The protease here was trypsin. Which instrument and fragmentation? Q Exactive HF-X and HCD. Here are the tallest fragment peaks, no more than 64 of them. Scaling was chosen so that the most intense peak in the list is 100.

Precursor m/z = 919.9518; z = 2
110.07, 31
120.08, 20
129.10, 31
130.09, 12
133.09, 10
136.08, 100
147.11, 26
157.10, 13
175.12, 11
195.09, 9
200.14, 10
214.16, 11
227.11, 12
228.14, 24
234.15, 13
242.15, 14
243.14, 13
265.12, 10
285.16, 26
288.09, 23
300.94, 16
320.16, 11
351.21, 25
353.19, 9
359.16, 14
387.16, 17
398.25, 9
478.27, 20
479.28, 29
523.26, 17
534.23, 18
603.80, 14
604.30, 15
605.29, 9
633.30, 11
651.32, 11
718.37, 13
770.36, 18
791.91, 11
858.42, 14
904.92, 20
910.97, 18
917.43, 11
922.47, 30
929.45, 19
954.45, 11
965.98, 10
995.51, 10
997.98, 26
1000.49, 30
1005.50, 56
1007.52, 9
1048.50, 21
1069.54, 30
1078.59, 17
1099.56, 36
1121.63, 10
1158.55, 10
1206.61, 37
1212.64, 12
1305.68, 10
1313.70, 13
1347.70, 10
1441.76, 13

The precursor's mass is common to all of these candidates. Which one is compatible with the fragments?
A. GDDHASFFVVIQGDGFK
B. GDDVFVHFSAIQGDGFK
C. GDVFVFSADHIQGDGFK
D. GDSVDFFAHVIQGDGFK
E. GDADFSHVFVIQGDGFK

Option B.

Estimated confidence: high
Peak annotations:
147.11  y1
351.21  y3
523.26  y5
651.32  y6
922.47  y9
1069.54  y10
1206.61  y11
603.80  y11(2+)
1305.68  y12
288.09  b3
387.16  b4
534.23  b5
633.30  b6
770.36  b7
917.43  b8
129.10  y1-H2O
130.09  y1-NH3
718.37  y13-NH3(2+)
359.16  a4
110.07  Imm-H
120.08  Imm-F
604.30  y11(2+) iso1